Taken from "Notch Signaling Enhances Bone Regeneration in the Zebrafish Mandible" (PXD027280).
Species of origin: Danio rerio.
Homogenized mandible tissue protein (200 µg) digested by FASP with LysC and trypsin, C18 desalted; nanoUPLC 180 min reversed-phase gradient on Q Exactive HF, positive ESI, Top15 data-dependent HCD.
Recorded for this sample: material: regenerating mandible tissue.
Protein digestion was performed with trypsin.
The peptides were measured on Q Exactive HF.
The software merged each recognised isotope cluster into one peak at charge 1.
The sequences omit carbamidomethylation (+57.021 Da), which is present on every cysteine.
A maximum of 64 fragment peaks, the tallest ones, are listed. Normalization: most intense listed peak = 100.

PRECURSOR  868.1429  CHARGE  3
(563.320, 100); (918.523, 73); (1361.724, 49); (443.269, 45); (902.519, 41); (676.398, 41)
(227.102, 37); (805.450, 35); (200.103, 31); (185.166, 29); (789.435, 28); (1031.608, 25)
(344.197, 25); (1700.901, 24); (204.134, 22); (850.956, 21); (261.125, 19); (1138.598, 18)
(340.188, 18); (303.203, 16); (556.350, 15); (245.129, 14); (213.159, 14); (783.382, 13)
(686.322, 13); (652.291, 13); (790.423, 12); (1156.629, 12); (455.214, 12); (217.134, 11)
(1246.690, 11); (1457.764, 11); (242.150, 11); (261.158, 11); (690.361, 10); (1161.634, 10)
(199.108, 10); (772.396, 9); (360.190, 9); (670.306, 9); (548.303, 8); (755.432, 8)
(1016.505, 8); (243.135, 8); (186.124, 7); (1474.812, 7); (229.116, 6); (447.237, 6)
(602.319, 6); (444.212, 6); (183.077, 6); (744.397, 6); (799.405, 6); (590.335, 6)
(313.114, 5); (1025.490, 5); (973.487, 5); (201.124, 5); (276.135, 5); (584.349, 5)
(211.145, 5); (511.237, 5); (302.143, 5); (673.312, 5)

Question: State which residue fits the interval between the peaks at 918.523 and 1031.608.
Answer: The distance between the peaks is 113.085, which fits the residue mass of leucine or isoleucine (L/I), 113.084.

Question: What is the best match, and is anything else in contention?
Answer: AQFPFVVIPEIN(+0.98)SQILELPYVGK
Estimated confidence: strong
Competing matches: n/a

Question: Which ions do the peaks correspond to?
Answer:
204.134: y2
303.203: y3
563.320: y5
676.398: y6
805.450: y7
918.523: y8
1031.608: y9
1246.690: y11
1361.724: y12
1474.812: y13
1700.901: y15
850.956: y15++
200.103: b2
690.361: b6
789.435: b7
902.519: b8
186.124: y2-H2O
1457.764: y13-NH3
183.077: b2-NH3
772.396: b7-NH3
185.166: int VI-CO
199.108: int PE-CO
201.124: int IN(+0.98)-CO
211.145: int IP
213.159: int VI
217.134: int FP-CO
227.102: int PE
229.116: int IN(+0.98)
242.150: int QI
243.135: int EI
245.129: int FP
261.125: int PY
276.135: int QF
340.188: int IPE
344.197: int PFV
360.190: int PYV
455.214: int PEIN(+0.98)
556.350: int PFVVI
670.306: int PEIN(+0.98)SQ

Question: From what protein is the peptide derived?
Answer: Serpin B6 (serpinb1l4, F8W475), residues 260 to 282.

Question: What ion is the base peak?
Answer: For m/z 563.320, the assignment is y5: the last 5 residues (PYVGK), charge 1+.

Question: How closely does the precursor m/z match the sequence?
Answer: From the calculated m/z, 868.1438, an error of -1.0 ppm follows.